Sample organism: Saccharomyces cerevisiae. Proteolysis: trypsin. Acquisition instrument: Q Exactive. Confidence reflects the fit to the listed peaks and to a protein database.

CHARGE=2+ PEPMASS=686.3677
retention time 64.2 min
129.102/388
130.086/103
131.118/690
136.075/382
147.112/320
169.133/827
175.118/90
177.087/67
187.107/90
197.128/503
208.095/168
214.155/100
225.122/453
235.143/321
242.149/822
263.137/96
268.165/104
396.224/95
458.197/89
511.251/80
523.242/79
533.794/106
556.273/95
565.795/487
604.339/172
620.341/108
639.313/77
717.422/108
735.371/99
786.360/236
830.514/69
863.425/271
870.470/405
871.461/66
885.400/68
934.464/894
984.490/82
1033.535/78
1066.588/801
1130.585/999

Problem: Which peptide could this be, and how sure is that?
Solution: IQPVAQDM[Oxidation]NLVK (confident)

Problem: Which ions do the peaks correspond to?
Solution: 129.102: y1-H2O | 130.086: y1-NH3 | 147.112: y1 | 169.133: internal PV-CO | 197.128: internal PV | 214.155: a2 | 225.122: b2-NH3 | 242.149: b2 | 268.165: internal PVA | 396.224: internal QPVA | 511.251: internal PVAQD | 533.794: y10-CH4SO(2+) | 565.795: y10(2+) | 620.341: y5 | 735.371: y6 | 863.425: y7 | 870.470: y8-CH4SO | 934.464: y8 | 1033.535: y9 | 1066.588: y10-CH4SO | 1130.585: y10

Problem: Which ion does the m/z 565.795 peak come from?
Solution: Ion: y10(2+). m/z: 565.795. Corresponds to the last 10 residues (PVAQDMNLVK), charge 2+.

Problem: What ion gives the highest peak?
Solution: m/z: 1130.585 | Ion: y10 | Description: the last 10 residues (PVAQDMNLVK), charge 1+